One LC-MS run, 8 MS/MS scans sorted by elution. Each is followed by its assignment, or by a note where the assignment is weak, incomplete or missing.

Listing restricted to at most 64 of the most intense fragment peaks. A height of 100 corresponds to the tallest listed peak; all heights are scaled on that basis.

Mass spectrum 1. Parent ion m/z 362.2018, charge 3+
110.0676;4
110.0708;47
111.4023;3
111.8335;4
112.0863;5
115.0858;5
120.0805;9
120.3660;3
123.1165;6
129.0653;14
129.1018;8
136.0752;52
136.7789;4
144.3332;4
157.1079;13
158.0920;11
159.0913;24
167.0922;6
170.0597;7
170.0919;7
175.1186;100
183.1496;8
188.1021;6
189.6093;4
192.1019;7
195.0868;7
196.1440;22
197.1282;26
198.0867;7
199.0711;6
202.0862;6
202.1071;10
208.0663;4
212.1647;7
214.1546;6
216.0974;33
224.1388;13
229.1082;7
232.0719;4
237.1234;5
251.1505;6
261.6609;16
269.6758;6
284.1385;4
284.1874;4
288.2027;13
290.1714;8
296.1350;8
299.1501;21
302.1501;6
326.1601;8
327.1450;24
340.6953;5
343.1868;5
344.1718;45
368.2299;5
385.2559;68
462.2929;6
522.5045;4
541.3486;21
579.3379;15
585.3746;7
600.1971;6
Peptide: QIYTGHPLR
How sure: firm, 99%
Alternative assignments: none
Mass error: +1.0 ppm; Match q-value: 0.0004; Stretches of unproven order: Q1-Y3
Matched peaks:
110.0708	imm. H
112.0863	imm. R-NH3
136.0752	imm. Y
157.1079	y1-H2O+
158.0920	y1-NH3+
167.0922	int(GH-CO)
175.1186	y1+
195.0868	int(GH)
214.1546	a2+
224.1388	b2-H2O+
261.6609	y4++
288.2027	y2+
290.1714	y5++
296.1350	int(TGH)
340.6953	y6++
368.2299	y3-NH3+
385.2559	y3+
579.3379	y5+

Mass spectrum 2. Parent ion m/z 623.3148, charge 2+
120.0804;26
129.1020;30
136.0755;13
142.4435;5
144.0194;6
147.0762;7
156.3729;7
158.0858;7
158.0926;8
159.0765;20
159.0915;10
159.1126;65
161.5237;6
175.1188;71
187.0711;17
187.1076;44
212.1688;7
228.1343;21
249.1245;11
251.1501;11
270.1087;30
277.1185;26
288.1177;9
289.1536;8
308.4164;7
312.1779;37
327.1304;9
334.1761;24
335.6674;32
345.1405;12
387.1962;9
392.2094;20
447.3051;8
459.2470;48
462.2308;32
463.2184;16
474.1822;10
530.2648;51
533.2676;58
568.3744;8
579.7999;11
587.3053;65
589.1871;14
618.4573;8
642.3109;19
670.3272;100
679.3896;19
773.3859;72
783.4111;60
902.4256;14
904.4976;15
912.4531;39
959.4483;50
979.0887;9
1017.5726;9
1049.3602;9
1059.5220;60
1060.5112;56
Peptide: SVFELHASAER
How sure: firm, 99%
Alternative assignments: none
Mass error: +0.1 ppm; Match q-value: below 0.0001; Stretches of unproven order: S8-E10
Matched peaks:
120.0804	imm. F
158.0926	y1-NH3+
159.0765	int(AS)
159.1126	a2+
175.1188	y1+
187.1076	b2+
249.1245	int(FE-CO)
251.1501	int(LH)
270.1087	int(SAE-H2O)
277.1185	int(FE)
288.1177	int(SAE)
334.1761	b3+
335.6674	y6++
392.2094	y7++
462.2308	y4+
463.2184	b4+
530.2648	y9++
533.2676	y5+
579.7999	y10++
670.3272	y6+
783.4111	y7+
912.4531	y8+
1059.5220	y9+

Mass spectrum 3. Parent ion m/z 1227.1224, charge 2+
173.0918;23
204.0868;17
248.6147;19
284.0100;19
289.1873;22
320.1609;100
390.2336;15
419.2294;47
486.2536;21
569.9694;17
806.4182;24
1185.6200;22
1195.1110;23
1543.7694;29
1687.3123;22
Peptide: TAFVLSNIDDKNGSVM(+15.99)LQNTAAK
How sure: tentative, 60%
Alternative assignments: none
Matched peaks:
173.0918	b2+
289.1873	y3+
320.1609	b3+
390.2336	y4+
419.2294	b4+
1185.6200	y12-CH4SO+
1543.7694	b15-H2O+

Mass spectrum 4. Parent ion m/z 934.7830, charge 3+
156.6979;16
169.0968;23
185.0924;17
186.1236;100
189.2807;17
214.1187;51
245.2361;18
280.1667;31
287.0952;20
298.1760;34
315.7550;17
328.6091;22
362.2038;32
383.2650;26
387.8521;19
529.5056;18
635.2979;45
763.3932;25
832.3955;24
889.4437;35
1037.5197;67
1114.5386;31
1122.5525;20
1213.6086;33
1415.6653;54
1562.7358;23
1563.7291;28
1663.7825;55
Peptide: NVSENGQPSLITFSDVSTYKGTDSQK
How sure: good, 90%
Alternative assignments: none
Mass error: -3.0 ppm; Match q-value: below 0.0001; Stretches of unproven order: N1-V2, S3-Q7, P8-I11, S14-D15, S17-Y19, G21-D23, S24-K26
Matched peaks:
185.0924	int(PS)
186.1236	a2+
214.1187	b2+
280.1667	int(PSL-H2O)
298.1760	int(PSL)
362.2038	y3+
635.2979	y6+
763.3932	y7+
832.3955	y15++
1037.5197	y19++
1114.5386	y10+
1122.5525	b11-NH3+
1213.6086	y11+
1415.6653	y13+
1562.7358	y14+
1563.7291	y14+ iso1
1663.7825	y15+

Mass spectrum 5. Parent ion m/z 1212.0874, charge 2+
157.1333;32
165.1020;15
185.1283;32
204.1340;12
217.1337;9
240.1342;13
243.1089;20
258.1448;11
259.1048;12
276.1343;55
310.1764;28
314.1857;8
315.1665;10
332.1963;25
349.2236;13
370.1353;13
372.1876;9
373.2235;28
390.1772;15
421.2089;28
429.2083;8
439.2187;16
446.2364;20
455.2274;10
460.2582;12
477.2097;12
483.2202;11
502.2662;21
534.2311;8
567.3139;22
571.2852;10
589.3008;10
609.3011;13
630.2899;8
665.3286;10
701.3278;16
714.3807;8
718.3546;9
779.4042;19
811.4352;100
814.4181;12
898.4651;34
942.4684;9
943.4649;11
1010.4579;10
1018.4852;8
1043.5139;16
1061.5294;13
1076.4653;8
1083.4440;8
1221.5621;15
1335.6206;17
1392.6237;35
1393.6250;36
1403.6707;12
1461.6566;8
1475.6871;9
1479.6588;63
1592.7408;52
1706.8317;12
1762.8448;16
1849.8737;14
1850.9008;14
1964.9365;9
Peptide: AIFQNSGILSGNC(+57.02)YSPFKEYK
How sure: firm, 99%
Alternative assignments: none
Mass error: -1.0 ppm; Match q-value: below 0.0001; Stretches of unproven order: A1-I2, G11-N12, Y20-K21
Matched peaks:
157.1333	a2+
185.1283	b2+
240.1342	int(KE-H2O)
243.1089	int(QN)
258.1448	int(KE)
259.1048	int(NSG)
276.1343	int(FQ)
310.1764	y2+
314.1857	b3-H2O+
332.1963	b3+
372.1876	int(NSGI)
373.2235	int(PFK)
390.1772	int(FQN)
421.2089	y3-H2O+
439.2187	y3+
460.2582	b4+
477.2097	int(FQNS)
502.2662	int(PFKE)
567.3139	y4+
665.3286	int(PFKEY)
701.3278	b7-NH3+
714.3807	y5+
718.3546	b7+
811.4352	y6+
898.4651	y7+
1043.5139	y8-H2O+
1061.5294	y8+
1221.5621	y9+
1392.6237	y11+
1393.6250	y11+ iso1
1461.6566	y12-H2O+
1479.6588	y12+
1592.7408	y13+
1762.8448	y15+
1849.8737	y16+

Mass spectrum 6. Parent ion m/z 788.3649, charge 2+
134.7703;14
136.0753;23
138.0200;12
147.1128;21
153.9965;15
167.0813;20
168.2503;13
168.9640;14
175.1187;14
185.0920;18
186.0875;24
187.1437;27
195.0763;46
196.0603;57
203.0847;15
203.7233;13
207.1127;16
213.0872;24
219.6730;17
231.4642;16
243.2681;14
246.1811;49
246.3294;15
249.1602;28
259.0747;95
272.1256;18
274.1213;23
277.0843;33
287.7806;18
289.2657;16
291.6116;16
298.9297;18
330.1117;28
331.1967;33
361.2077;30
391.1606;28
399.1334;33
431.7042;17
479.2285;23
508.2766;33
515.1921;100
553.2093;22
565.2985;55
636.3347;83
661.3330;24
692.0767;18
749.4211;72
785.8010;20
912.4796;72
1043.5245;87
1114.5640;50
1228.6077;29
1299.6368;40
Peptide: EM(+15.99)ANAMYLAGFDVK
How sure: firm, 99%
Alternative assignments: none
Mass error: +2.8 ppm; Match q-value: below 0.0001; Stretches of unproven order: E1-M2
Matched peaks:
136.0753	imm. Y
147.1128	y1+
186.0875	int(AN)
203.0847	int(AM)
213.0872	b2-CH4SO+
246.1811	y2+
259.0747	b2-H2O+
277.0843	b2+
330.1117	b3-H2O+
361.2077	y3+
391.1606	int(AGFD)
479.2285	int(AMYL)
508.2766	y4+
515.1921	b5-H2O+
565.2985	y5+
636.3347	y6+
749.4211	y7+
912.4796	y8+
1043.5245	y9+
1114.5640	y10+
1228.6077	y11+
1299.6368	y12+

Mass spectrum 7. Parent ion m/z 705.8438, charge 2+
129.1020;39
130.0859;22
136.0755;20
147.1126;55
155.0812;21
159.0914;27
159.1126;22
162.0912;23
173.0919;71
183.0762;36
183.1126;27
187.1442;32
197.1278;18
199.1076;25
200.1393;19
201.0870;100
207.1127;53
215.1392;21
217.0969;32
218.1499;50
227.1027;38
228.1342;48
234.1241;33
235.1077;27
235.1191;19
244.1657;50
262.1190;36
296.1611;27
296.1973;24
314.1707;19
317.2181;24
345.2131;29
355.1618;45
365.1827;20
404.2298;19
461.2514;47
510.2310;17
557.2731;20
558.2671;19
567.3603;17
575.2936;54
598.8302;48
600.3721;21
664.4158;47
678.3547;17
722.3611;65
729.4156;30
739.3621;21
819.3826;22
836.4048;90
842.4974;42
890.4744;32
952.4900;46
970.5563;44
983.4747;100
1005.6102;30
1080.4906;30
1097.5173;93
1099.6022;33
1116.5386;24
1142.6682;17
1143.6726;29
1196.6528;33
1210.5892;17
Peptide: EALNFNFNGWAK
How sure: firm, 99%
Alternative assignments: none
Mass error: +0.2 ppm; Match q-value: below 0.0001; Stretches of unproven order: E1-A2, F5-N6, F7-N8
Matched peaks:
129.1020	y1-H2O+
130.0859	y1-NH3+
147.1126	y1+
159.0914	imm. W
173.0919	a2+
183.0762	b2-H2O+
200.1393	y2-H2O+
201.0870	b2+
218.1499	y2+
228.1342	int(LN)
234.1241	int(NF-CO)
262.1190	int(NF)
296.1611	b3-H2O+
314.1707	b3+
404.2298	y3+
461.2514	y4+
557.2731	b5-H2O+
558.2671	y5-NH3+
722.3611	y6+
983.4747	y8+
1080.4906	y9-NH3+
1097.5173	y9+
Probable co-eluting peptide: ITPEQLEAAITPK (2+, m/z 705.90): b2+ 215.1392, y2+ 244.1657, y3+ 345.2131, y6+ 600.3721, y7+ 729.4156, y8+ 842.4974, y9+ 970.5563, y10+ 1099.6022, y11+ 1196.6528

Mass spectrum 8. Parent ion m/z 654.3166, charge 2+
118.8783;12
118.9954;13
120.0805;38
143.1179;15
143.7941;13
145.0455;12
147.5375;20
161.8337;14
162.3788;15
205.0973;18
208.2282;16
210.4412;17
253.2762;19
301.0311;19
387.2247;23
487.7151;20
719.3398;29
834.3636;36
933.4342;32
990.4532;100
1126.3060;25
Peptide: FGIGVDEEQWK
How sure: firm, 99%
Alternative assignments: none
Mass error: -0.5 ppm; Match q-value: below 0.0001; Stretches of unproven order: F1-G2, E7-K11
Matched peaks:
120.0805	imm. F
205.0973	b2+
719.3398	y5+
834.3636	y6+
933.4342	y7+
990.4532	y8+

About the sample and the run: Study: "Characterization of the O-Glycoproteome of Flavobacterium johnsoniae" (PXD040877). organism=Flavobacterium johnsoniae UW101. Recorded for this sample: strain: UW101; extract: SDS-PAGE gel bands, trypsin digest. Digestion was done with trypsin. Spectra were acquired on Orbitrap Fusion Lumos.